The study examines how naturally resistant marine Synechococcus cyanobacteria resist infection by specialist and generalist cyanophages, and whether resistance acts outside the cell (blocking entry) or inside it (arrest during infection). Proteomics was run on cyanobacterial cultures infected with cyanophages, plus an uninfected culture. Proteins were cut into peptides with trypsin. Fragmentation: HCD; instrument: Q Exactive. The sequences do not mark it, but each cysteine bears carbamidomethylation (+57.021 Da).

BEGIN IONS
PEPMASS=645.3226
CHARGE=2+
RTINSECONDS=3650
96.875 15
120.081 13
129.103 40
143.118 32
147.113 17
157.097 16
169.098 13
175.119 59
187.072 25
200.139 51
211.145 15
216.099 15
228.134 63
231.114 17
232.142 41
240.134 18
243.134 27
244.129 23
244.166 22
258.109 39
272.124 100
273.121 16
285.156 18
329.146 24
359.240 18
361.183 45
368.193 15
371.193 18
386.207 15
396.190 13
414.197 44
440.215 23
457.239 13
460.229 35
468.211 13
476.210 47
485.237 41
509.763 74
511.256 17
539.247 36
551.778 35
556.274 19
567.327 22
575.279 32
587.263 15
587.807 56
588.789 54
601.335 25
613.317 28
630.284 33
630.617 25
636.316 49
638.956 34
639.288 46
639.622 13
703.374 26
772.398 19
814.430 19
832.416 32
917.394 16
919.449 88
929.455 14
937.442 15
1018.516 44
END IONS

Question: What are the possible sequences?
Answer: DGVVSEKVN[Deamidated]EGR
Probability correct: 0.99

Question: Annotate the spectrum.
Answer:
129.103	internal GV-CO
157.097	internal GV
175.119	y1
187.072	internal EG
232.142	y2
244.129	a3
272.124	b3
361.183	y3
371.193	b4
440.215	b5-H2O
460.229	y8++
476.210	y4
509.763	y9++
575.279	y5
587.263	b6
587.807	y11++
636.316	p-H2O++
703.374	y6
814.430	b8
832.416	y7
919.449	y8
929.455	b9
1018.516	y9

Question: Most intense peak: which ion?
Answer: At m/z 272.124: b3, corresponding to the first 3 residues (DGV), charge 1+.

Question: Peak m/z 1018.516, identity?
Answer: The ion at m/z 1018.516 is y9, corresponding to the last 9 residues (VSEKVNEGR), charge 1+.

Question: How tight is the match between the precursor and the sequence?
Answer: A theoretical m/z of 645.3202 puts the error at +3.7 ppm.

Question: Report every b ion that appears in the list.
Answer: b3, b4, b6, b8 and b9.